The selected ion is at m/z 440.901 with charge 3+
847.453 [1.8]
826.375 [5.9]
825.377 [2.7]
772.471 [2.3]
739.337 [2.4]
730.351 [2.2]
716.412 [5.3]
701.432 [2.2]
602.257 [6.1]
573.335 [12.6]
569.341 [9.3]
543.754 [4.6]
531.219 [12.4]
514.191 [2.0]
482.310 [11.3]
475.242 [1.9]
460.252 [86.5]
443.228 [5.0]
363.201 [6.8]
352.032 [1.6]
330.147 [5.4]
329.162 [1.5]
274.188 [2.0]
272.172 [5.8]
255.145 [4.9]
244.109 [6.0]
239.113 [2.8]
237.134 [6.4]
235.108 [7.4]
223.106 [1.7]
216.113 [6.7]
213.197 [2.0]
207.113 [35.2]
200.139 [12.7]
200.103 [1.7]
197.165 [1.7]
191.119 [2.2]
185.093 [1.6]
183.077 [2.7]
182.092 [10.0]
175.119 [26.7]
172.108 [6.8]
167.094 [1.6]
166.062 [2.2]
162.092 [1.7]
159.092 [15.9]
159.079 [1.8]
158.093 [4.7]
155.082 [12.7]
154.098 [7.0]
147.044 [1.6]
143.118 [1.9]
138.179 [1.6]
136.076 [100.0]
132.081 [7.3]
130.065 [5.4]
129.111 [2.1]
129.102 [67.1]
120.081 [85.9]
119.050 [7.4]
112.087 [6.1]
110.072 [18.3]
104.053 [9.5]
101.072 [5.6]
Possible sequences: {"QAFSDAKIPSTR": "confident"}
PTMs: none
Chemical formula: C57H93N17O19
Monoisotopic mass: 1319.6834 Da
Share of listed intensity explained: 50%
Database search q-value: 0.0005
Observed mass: 1319.681 Da
Stretches of unproven order: Q1-A2, F3-D5, S10-T11
Interpreted peaks: 101.07: a1; 112.09: immonium R-NH3; 120.08: immonium F; 158.09: y1-NH3; 172.11: a2; 175.12: y1; 182.09: b2-H2O; 183.08: b2-NH3; 185.09: PS internal; 200.10: b2; 200.14: AK internal; 207.11: FS-CO internal; 235.11: FS internal; 329.16: b3-H2O; 330.15: b3-NH3; 363.20: y3; 443.23: y4-NH3; 460.25: y4; 531.22: b5-H2O; 573.34: y5; 602.26: b6-H2O; 701.43: y6; 730.35: b7-H2O; 772.47: y7
Further peaks fit a co-eluting peptide: VHTHMFSPLPR [z=3] - 237.13: b2; 272.17: y2; 475.24: b4; 482.31: y4; 569.34: y5; 716.41: y6; 847.45: y7

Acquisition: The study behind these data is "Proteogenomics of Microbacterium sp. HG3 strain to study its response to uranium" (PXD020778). Taxonomy: Microbacterium sp. Sample conditions: strain: HG3. Digestion enzyme: trypsin. The instrument used was Q Exactive HF.